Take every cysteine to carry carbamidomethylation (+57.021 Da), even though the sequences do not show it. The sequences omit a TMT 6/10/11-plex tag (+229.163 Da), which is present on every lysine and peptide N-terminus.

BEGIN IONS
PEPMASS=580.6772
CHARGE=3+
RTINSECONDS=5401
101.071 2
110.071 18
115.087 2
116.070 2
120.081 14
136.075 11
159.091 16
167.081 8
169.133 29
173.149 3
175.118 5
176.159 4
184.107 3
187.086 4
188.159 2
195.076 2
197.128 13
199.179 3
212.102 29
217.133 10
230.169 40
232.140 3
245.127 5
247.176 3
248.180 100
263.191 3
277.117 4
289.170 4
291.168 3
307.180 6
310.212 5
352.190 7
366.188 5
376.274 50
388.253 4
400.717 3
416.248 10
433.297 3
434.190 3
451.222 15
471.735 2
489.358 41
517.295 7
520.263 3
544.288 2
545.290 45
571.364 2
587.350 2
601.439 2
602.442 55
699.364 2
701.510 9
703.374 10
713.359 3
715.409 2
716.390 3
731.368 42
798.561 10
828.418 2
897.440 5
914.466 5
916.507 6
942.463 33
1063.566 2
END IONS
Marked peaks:
602.442  y3
376.274  y1
545.290  b2
731.368  b3
489.358  y2
230.169  tag ion
942.463  b5
169.133  internal-PV-CO
212.102  internal-PN
159.091  W immonium
197.128  internal-PV
416.248  b1
703.374  a3
798.561  y5
701.510  y4
517.295  a2
914.466  a5
310.212  internal-PVL
388.253  a1
184.107  internal-PN-CO
713.359  b3-H2O
828.418  b4
Potential peptides: {"WEWPNPVLLK": 0.99}
Mods: only the fixed ones | Chemical formula: C80[13C]8H132N16[15N]2O18 | Intensity explained: 62% | Bond coverage: 9 of 9 | Neutral mass: 1739.010 Da | Order taken from the database: none

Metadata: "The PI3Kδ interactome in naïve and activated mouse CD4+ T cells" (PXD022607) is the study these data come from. Organism: Mus musculus. Experimental condition: material: CD4+ T cell blasts; extract: streptavidin affinity purification; mixed: p110δ-AviTag vs control pull-down, unstimulated vs TCR-stimulated. Proteins were proteolysed with trypsin. Fragmentation by HCD; spectra measured on Q Exactive Plus.